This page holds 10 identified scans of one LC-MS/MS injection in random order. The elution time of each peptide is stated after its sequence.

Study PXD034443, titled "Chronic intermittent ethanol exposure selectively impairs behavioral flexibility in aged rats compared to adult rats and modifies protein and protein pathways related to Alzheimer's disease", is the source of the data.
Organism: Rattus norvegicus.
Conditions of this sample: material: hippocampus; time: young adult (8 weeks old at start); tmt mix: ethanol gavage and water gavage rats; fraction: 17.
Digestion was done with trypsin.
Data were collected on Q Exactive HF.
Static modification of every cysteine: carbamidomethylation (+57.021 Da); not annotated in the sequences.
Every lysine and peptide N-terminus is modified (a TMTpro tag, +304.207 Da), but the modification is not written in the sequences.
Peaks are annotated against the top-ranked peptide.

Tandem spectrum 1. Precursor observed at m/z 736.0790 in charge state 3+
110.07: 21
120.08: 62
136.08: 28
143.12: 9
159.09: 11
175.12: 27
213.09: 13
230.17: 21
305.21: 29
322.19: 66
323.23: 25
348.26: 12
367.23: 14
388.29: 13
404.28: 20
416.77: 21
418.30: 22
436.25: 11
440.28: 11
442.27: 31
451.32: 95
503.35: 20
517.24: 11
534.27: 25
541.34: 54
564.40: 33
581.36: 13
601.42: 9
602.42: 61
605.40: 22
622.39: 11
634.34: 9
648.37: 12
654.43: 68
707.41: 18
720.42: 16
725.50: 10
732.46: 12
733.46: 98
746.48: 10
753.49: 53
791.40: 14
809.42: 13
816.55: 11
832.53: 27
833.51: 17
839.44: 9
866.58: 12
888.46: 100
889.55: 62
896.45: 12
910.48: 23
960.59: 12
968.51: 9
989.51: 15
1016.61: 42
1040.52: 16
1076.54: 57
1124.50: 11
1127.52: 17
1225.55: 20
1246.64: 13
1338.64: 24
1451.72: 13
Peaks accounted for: 175.12 = y1 +R, 322.19 = y2 +F, 534.27 = y4 +PD, 791.40 = y7 +SGI, 888.46 = y8 +P, 989.51 = y9 +T, 1076.54 = y10 +S, 1246.64 = y12 +GI, 404.28 = b1 +V, 503.35 = b2 +V, 602.42 = b3 +V, 733.46 = b4 +M, 832.53 = b5 +V, 889.55 = b6 +G, 960.59 = b7 +A, 517.24 = y4-NH3, 213.09 = internal PD, 120.08 = imm(F), 305.21 = tag ion
Shortlist:
1. VVVMVGAGISTPSGIPDFR - 99%
Recorded at 93.6 min

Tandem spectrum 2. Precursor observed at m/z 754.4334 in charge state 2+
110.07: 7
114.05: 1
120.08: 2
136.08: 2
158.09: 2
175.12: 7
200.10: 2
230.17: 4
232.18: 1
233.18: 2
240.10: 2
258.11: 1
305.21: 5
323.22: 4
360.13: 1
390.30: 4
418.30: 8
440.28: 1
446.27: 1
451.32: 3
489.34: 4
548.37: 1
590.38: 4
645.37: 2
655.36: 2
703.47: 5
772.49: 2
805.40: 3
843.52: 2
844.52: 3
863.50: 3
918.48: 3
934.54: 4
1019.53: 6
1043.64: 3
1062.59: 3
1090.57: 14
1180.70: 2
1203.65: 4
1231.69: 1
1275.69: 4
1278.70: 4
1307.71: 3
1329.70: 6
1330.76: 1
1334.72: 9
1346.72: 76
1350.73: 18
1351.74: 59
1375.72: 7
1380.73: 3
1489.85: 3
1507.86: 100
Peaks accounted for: 175.12 = y1 +R, 446.27 = y4 +LSA, 645.37 = y6 +AQ, 805.40 = y7 +C, 918.48 = y8 +L, 1019.53 = y9 +T, 1090.57 = y10 +A, 418.30 = b1 +L, 489.34 = b2 +A, 590.38 = b3 +T, 703.47 = b4 +L, 863.50 = b5 +C, 934.54 = b6 +A, 1062.59 = b7 +Q, 158.09 = y1-NH3, 390.30 = a1, 1507.86 = precursor, 305.21 = tag ion
Shortlist:
1. LATLCAQLSAR - 99%
Recorded at 68.9 min

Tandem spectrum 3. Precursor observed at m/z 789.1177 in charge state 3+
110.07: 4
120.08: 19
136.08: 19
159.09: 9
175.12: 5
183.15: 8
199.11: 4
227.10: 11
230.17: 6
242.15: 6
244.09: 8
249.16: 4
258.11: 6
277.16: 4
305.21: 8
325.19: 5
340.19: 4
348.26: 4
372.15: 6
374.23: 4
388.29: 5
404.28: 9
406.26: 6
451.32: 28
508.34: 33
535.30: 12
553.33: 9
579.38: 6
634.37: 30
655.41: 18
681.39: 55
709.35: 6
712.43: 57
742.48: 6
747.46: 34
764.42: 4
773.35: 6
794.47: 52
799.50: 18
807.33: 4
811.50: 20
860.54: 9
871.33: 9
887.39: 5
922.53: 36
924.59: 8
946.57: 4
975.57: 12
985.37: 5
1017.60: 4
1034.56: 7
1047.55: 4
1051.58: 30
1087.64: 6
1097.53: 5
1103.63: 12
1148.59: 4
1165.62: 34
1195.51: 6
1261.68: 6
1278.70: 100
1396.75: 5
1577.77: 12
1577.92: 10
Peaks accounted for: 451.32 = y1 +K, 508.34 = y2 +G, 655.41 = y3 +F, 712.43 = y4 +G, 811.50 = y5 +V, 924.59 = y6 +L, 1087.64 = y7 +Y, 406.26 = b1 +T, 553.33 = b2 +F, 681.39 = b3 +Q, 794.47 = b4 +L, 922.53 = b5 +Q, 1051.58 = b6 +E, 1165.62 = b7 +N, 1278.70 = b8 +L, 1148.59 = b7-NH3, 1261.68 = b8-NH3, 242.15 = internal QL, 244.09 = internal EN, 249.16 = internal LY-CO, 258.11 = internal QE, 277.16 = internal LY, 372.15 = internal QEN, 120.08 = imm(F), 136.08 = imm(Y), 305.21 = tag ion
Shortlist:
1. TFQLQENLYLVGFGK - 99%
Recorded at 95.7 min

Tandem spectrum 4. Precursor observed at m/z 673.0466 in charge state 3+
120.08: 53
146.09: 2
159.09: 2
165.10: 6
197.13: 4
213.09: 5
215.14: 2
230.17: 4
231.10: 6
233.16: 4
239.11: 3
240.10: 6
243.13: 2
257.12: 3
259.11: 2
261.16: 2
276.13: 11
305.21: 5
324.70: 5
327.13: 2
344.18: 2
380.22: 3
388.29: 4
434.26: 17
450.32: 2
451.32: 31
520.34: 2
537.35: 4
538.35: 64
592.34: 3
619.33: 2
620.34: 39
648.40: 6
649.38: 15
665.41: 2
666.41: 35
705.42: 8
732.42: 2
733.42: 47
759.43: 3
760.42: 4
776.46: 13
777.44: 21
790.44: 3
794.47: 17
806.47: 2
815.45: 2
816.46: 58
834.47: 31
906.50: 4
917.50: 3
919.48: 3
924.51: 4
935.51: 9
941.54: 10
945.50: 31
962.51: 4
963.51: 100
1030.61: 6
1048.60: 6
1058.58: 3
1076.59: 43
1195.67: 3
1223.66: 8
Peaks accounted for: 451.32 = y1 +K, 538.35 = y2 +S, 666.41 = y3 +Q, 794.47 = y4 +Q, 941.54 = y5 +F, 592.34 = y7²⁺ +EL, 434.26 = b1 +E, 620.34 = b2 +W, 733.42 = b3 +L, 834.47 = b4 +T, 963.51 = b5 +E, 1076.59 = b6 +L, 1223.66 = b7 +F, 520.34 = y2-H2O, 648.40 = y3-H2O, 649.38 = y3-NH3, 324.70 = y3-H2O²⁺, 776.46 = y4-H2O, 777.44 = y4-NH3, 924.51 = y5-NH3, 816.46 = b4-H2O, 945.50 = b5-H2O, 1058.58 = b6-H2O, 705.42 = a3, 806.47 = a4, 935.51 = a5, 1048.60 = a6, 1195.67 = a7, 197.13 = internal LT-H2O, 213.09 = internal TE-H2O, 215.14 = internal LT, 231.10 = internal TE, 233.16 = internal LF-CO, 243.13 = internal EL, 257.12 = internal QQ, 261.16 = internal LF, 276.13 = internal FQ, 344.18 = internal LTE, 120.08 = imm(F), 159.09 = imm(W), 305.21 = tag ion
Shortlist:
1. EWLTELFQQSK - 99%
Recorded at 95.7 min

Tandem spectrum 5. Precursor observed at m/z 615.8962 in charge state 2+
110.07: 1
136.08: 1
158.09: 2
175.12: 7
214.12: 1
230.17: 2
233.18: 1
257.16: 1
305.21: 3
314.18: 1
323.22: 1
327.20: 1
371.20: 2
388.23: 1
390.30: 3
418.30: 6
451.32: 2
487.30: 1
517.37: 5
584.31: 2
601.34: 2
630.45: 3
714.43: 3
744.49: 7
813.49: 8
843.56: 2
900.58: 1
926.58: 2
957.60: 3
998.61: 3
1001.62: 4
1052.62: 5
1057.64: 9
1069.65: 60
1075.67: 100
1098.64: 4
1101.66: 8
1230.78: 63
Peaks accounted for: 175.12 = y1 +R, 388.23 = y4 +GGV, 487.30 = y5 +V, 601.34 = y6 +N, 714.43 = y7 +I, 813.49 = y8 +V, 418.30 = b1 +I, 517.37 = b2 +V, 630.45 = b3 +I, 744.49 = b4 +N, 843.56 = b5 +V, 900.58 = b6 +G, 957.60 = b7 +G, 158.09 = y1-NH3, 257.16 = y2-NH3, 314.18 = y3-NH3, 371.20 = y4-NH3, 584.31 = y6-NH3, 390.30 = a1, 1230.78 = precursor, 305.21 = tag ion
Shortlist:
1. IVINVGGVR - 99%
Recorded at 65.5 min

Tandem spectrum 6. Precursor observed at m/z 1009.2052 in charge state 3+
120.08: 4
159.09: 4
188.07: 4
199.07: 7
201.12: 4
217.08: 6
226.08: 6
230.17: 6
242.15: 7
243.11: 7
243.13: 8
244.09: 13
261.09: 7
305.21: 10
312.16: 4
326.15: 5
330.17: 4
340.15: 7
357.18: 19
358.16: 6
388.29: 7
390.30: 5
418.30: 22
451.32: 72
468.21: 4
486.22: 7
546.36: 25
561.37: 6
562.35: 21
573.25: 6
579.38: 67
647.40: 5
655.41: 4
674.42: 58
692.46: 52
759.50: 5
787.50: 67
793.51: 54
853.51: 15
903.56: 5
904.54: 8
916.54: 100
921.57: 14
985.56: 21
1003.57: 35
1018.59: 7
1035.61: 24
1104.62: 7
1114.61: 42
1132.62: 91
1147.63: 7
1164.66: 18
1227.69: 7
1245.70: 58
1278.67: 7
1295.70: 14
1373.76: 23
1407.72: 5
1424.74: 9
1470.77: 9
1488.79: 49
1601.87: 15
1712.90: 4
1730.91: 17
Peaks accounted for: 451.32 = y1 +K, 579.38 = y2 +Q, 692.46 = y3 +L, 793.51 = y4 +T, 921.57 = y5 +Q, 1035.61 = y6 +N, 1164.66 = y7 +E, 1295.70 = y8 +M, 1424.74 = y9 +E, 418.30 = b1 +I, 546.36 = b2 +Q, 674.42 = b3 +Q, 787.50 = b4 +L, 916.54 = b5 +E, 1003.57 = b6 +S, 1132.62 = b7 +E, 1245.70 = b8 +L, 1373.76 = b9 +Q, 1488.79 = b10 +D, 1601.87 = b11 +L, 1730.91 = b12 +E, 561.37 = y2-H2O, 562.35 = y2-NH3, 903.56 = y5-H2O, 904.54 = y5-NH3, 1018.59 = y6-NH3, 1147.63 = y7-NH3, 1278.67 = y8-NH3, 1407.72 = y9-NH3, 985.56 = b6-H2O, 1114.61 = b7-H2O, 1227.69 = b8-H2O, 1470.77 = b10-H2O, 1712.90 = b12-H2O, 390.30 = a1, 759.50 = a4, 1104.62 = a7, 199.07 = internal ES-H2O, 217.08 = internal ES, 242.15 = internal QL, 243.11 = internal NQ, 243.13 = internal LE, 244.09 = internal QD, 261.09 = internal EM, 312.16 = internal LES-H2O, 330.17 = internal LES, 340.15 = internal DLE-H2O, 357.18 = internal LQD, 358.16 = internal DLE, 486.22 = internal ELQD, 305.21 = tag ion
Shortlist:
1. IQQLESELQDLEMENQTLQK - 99%
Recorded at 98.9 min

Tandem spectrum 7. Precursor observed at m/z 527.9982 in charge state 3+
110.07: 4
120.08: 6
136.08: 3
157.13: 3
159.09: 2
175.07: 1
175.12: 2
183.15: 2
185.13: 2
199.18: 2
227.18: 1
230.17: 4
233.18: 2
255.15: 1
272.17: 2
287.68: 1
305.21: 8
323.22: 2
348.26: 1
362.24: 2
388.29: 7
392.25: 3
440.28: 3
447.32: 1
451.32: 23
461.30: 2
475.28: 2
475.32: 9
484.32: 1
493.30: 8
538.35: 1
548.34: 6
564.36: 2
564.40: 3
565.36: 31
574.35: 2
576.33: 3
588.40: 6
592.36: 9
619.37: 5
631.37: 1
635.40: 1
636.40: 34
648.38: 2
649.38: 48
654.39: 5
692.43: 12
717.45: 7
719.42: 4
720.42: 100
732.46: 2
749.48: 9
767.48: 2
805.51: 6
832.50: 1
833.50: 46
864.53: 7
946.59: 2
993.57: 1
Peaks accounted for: 451.32 = y1 +K, 565.36 = y2 +N, 636.40 = y3 +A, 749.48 = y4 +L, 392.25 = b1 +S, 493.30 = b2 +T, 592.36 = b3 +V, 649.38 = b4 +G, 720.42 = b5 +A, 833.50 = b6 +L, 946.59 = b7 +L, 548.34 = y2-NH3, 619.37 = y3-NH3, 732.46 = y4-NH3, 475.28 = b2-H2O, 574.35 = b3-H2O, 631.37 = b4-H2O, 564.36 = a3, 692.43 = a5, 805.51 = a6, 157.13 = internal AL-CO, 185.13 = internal AL, 199.18 = internal LL-CO, 227.18 = internal LL, 305.21 = tag ion
Shortlist:
1. STVGALLANK - 99%
Recorded at 67.1 min

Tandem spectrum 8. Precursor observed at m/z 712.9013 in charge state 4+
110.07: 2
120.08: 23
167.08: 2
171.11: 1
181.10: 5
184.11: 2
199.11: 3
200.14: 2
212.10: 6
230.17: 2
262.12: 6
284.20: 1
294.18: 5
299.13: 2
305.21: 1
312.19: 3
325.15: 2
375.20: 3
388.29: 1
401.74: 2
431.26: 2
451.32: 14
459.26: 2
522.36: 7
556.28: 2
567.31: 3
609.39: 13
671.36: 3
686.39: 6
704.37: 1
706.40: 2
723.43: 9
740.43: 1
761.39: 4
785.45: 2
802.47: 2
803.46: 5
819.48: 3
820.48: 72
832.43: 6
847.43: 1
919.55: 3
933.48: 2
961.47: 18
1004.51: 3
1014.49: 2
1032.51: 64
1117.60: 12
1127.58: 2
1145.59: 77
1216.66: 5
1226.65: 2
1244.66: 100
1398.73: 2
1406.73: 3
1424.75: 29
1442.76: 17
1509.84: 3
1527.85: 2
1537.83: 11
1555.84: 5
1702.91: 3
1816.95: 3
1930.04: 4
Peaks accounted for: 451.32 = y1 +K, 522.36 = y2 +A, 609.39 = y3 +S, 723.43 = y4 +N, 820.48 = y5 +P, 919.55 = y6 +V, 567.31 = b2 +FD, 704.37 = b3 +H, 761.39 = b4 +G, 832.43 = b5 +A, 961.47 = b6 +E, 1032.51 = b7 +A, 1145.59 = b8 +I, 1244.66 = b9 +V, 671.36 = b10²⁺ +P, 1442.76 = b11 +T, 1555.84 = b12 +L, 1702.91 = b13 +F, 1816.95 = b14 +N, 1930.04 = b15 +L, 706.40 = y4-NH3, 802.47 = y5-H2O, 803.46 = y5-NH3, 401.74 = y5-H2O²⁺, 1014.49 = b7-H2O, 1127.58 = b8-H2O, 1226.65 = b9-H2O, 1424.75 = b11-H2O, 1537.83 = b12-H2O, 933.48 = a6, 1004.51 = a7, 1117.60 = a8, 1216.66 = a9, 1527.85 = a12, 171.11 = internal PT-CO, 181.10 = internal PT-H2O, 184.11 = internal PN-CO, 199.11 = internal PT, 212.10 = internal PN, 262.12 = internal FN, 284.20 = internal AIV, 294.18 = internal PTL-H2O, 299.13 = internal PNS, 312.19 = internal PTL, 375.20 = internal LFN, 459.26 = internal PTLF, 686.39 = internal PTLFNL, 110.07 = imm(H), 120.08 = imm(F), 305.21 = tag ion
Shortlist:
1. FDHGAEAIVPTLFNLVPNSAK - 99%
Recorded at 95.0 min

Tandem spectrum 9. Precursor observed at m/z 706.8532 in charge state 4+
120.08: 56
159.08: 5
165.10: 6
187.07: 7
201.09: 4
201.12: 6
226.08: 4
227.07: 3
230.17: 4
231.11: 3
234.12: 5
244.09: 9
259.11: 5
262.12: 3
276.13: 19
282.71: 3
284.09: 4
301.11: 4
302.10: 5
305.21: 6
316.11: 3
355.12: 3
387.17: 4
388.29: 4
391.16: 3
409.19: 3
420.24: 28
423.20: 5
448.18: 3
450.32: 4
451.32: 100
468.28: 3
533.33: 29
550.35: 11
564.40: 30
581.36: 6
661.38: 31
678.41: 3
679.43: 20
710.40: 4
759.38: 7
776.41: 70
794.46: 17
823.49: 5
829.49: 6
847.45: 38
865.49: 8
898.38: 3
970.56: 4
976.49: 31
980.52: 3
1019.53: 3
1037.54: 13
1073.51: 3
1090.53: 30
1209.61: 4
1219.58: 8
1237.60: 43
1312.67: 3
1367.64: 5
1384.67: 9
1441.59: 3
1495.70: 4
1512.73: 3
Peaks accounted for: 451.32 = y1 +K, 564.40 = y2 +L, 282.71 = y2²⁺, 679.43 = y3 +D, 794.46 = y4 +D, 865.49 = y5 +A, 980.52 = y6 +D, 1037.54 = y7 +G, 1312.67 = y9 +FQ, 420.24 = b1 +D, 533.33 = b2 +L, 661.38 = b3 +Q, 776.41 = b4 +D, 847.45 = b5 +A, 976.49 = b6 +E, 1090.53 = b7 +N, 1237.60 = b8 +F, 1384.67 = b9 +F, 1512.73 = b10 +Q, 1019.53 = y7-H2O, 759.38 = b4-NH3, 1073.51 = b7-NH3, 1219.58 = b8-H2O, 1367.64 = b9-NH3, 1495.70 = b10-NH3, 1209.61 = a8, 159.08 = internal DA-CO, 187.07 = internal DA, 201.09 = internal AE, 234.12 = internal NF-CO, 244.09 = internal QD, 262.12 = internal NF, 276.13 = internal FQ, 301.11 = internal QGD, 302.10 = internal DAD, 316.11 = internal DAE, 391.16 = internal ENF, 409.19 = internal NFF, 423.20 = internal FFQ, 448.18 = internal FQGD, 120.08 = imm(F), 305.21 = tag ion
Shortlist:
1. DLQDAENFFQFQGDADDLK - 99%
Recorded at 93.8 min

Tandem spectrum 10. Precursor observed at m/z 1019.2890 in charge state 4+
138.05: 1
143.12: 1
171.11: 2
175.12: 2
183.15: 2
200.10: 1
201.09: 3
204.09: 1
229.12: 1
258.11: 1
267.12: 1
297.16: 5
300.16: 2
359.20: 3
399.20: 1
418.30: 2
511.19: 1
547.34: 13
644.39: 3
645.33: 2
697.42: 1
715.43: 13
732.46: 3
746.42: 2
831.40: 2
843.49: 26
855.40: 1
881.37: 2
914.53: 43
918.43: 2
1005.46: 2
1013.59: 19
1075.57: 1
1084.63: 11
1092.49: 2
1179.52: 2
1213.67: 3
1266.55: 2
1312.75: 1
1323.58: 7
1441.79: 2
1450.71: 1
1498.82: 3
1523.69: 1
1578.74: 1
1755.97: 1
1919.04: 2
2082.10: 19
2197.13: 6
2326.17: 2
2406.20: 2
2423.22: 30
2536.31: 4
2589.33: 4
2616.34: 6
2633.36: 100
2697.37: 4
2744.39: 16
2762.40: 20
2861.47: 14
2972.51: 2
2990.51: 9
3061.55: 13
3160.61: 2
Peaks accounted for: 175.12 = y1 +R, 746.42 = y6, 1075.57 = y9 +TEV, 1498.82 = y13, 1755.97 = y15 +TR, 1919.04 = y16 +Y, 2082.10 = y17 +Y, 2197.13 = y18 +D, 2326.17 = y19 +E, 2423.22 = y20 +P, 2536.31 = y21 +L, 2633.36 = y22 +P, 2762.40 = y23 +E, 2861.47 = y24 +V, 2990.51 = y25 +E, 3061.55 = y26 +A, 3160.61 = y27 +V, 418.30 = b1 +I, 547.34 = b2 +E, 644.39 = b3 +P, 715.43 = b4 +A, 843.49 = b5 +Q, 914.53 = b6 +A, 1013.59 = b7 +V, 1084.63 = b8 +A, 1213.67 = b9 +E, 1312.75 = b10 +V, 1441.79 = b11 +E, 2406.20 = y20-NH3, 2616.34 = y22-NH3, 2744.39 = y23-H2O, 2972.51 = y25-H2O, 697.42 = b4-H2O, 143.12 = internal AV-CO, 171.11 = internal AV, 200.10 = internal AQ, 201.09 = internal AE, 229.12 = internal EV, 297.16 = internal PAQ, 300.16 = internal VAE
Shortlist:
1. IEPAQAVAEVEPLPEDYYTRPVNLTEVTTLQQR - 99%
Recorded at 89.0 min